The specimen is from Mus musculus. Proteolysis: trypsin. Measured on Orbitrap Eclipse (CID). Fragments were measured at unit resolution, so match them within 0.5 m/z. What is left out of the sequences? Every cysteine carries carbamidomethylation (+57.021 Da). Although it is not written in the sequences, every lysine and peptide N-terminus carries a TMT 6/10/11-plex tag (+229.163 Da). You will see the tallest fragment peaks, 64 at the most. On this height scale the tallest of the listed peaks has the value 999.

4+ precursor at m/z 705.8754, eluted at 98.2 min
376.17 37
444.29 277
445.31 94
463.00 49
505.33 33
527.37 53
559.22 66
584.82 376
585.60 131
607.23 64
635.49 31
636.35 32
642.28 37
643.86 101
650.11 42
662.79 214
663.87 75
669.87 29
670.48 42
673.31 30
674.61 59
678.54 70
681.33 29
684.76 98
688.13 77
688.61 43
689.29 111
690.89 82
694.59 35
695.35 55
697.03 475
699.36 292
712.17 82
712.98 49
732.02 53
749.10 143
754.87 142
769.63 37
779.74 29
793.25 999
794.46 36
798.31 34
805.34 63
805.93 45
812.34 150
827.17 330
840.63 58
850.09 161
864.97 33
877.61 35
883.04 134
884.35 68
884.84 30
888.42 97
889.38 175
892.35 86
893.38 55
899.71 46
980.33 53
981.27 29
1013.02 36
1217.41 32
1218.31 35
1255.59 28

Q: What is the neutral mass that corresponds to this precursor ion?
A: Using (m/z − 1.00728) × 4, the mass is 2819.472 Da.

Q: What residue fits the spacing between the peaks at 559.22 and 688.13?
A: Between the peaks lies a gap of 128.91, matching glutamate (E), for which the residue mass is 129.04.

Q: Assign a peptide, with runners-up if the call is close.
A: IRPTVQEDGGDVIYRGFEDGIVR, very strong, 99%

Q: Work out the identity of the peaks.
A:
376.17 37 n/a
444.29 277 y4
445.31 94 y4 isotope
463.00 49 n/a
505.33 33 n/a
527.37 53 n/a
559.22 66 y5
584.82 376 b8^2
585.60 131 n/a
607.23 64 n/a
635.49 31 n/a
636.35 32 n/a
642.28 37 n/a
643.86 101 b15^3
650.11 42 n/a
662.79 214 y11^2 or b16^3
663.87 75 n/a
669.87 29 n/a
670.48 42 n/a
673.31 30 n/a
674.61 59 n/a
678.54 70 n/a
681.33 29 n/a
684.76 98 n/a
688.13 77 y6
688.61 43 n/a
689.29 111 n/a
690.89 82 n/a
694.59 35 n/a
695.35 55 n/a
697.03 475 b4
699.36 292 b11^2
712.17 82 y12^2
712.98 49 n/a
732.02 53 n/a
749.10 143 b12^2
754.87 142 b18^3
769.63 37 n/a
779.74 29 n/a
793.25 999 b19^3
794.46 36 n/a
798.31 34 y14^2
805.34 63 b13^2
805.93 45 n/a
812.34 150 b20^3
827.17 330 y15^2
840.63 58 n/a
850.09 161 n/a
864.97 33 n/a
877.61 35 n/a
883.04 134 b22^3
884.35 68 y16^2
884.84 30 n/a
888.42 97 n/a
889.38 175 n/a
892.35 86 y8
893.38 55 y8 isotope
899.71 46 n/a
980.33 53 n/a
981.27 29 n/a
1013.02 36 y18^2
1217.41 32 n/a
1218.31 35 n/a
1255.59 28 n/a